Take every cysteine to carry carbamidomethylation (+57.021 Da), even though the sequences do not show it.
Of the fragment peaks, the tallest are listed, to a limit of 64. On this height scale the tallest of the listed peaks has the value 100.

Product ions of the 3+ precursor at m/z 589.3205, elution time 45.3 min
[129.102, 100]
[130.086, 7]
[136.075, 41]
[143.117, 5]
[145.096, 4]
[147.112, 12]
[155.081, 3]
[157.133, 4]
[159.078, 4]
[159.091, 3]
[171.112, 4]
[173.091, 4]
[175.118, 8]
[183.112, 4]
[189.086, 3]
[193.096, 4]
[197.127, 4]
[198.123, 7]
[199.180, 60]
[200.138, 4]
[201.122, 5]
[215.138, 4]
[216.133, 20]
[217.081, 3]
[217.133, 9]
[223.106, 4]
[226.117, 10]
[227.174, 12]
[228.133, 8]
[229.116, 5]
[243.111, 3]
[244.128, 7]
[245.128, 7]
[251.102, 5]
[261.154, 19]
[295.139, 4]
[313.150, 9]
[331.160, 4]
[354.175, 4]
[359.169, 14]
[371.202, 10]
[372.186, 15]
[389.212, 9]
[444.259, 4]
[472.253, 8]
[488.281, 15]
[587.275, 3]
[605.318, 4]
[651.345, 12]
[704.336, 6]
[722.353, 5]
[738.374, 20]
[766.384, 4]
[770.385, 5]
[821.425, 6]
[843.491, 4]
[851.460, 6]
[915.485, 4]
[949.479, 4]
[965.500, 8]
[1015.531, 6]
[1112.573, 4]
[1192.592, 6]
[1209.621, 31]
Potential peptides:
* ILDSKPFNLSYVQNK [99%]
Chemical formula: C81H128N20O24
Theoretical neutral mass: 1764.9410 Da
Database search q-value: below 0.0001
Protein match: Uncharacterized protein (PHATRDRAFT_48573, B7G7Q5)
Taxon: Phaeodactylum tricornutum
Fragment annotation: y1-18 = 129.102; a2 = 199.180; Y immonium = 136.075; y10 = 1209.621; int SK = 216.133; y6 = 738.374; y2 = 261.154; y3-17 = 372.186; y4 = 488.281; int PFN = 359.169; b2 = 227.174; y1 = 147.112; y5 = 651.345; y3-18 = 371.202; int DSK-18 = 313.150; y3 = 389.212; int PF-28 = 217.133; int NL = 228.133; int PFNL = 472.253; y8 = 965.500; int SK-18 = 198.123; y1-17 = 130.086; y2-17 = 244.128; int PF = 245.128; y10-17 = 1192.592; y7 = 851.460; int SY = 251.102; int LD = 229.116; int LS = 201.122; y13(2+) = 770.385; int NL-28 = 200.138; int SY-28 = 223.106; y10(2+) = 605.318; int LS-18 = 183.112; y9 = 1112.573; b8 = 915.485; int DSK = 331.160

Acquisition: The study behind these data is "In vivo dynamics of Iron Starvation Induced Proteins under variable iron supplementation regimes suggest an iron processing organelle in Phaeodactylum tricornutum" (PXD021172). The material is from Phaeodactylum tricornutum. Sample conditions: material: cells. Peptides were produced with trypsin as the protease. Instrument for these spectra: Q Exactive Plus.